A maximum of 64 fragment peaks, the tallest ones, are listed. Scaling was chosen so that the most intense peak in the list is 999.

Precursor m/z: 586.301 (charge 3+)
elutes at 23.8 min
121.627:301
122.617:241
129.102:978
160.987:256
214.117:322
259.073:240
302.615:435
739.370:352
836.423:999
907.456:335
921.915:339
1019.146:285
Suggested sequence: KDEYSVKAPSTFQTR
Confidence: 60%
Other contenders: another sequence or form (40%)
Assignments:
mz,ion
836.42,y7
739.37,y6
907.46,y8

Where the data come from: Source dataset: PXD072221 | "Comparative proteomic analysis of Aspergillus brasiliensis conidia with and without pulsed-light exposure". The specimen is from Aspergillus brasiliensis CBS 101740. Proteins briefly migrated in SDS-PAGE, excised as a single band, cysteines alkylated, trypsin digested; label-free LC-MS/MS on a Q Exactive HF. The sample: strain: CBS 101740; material: conidia; treatment: pulsed light; dose: 1.24 J/cm2. The proteins underwent trypsin digestion. The experiment used Q Exactive HF as its mass spectrometer.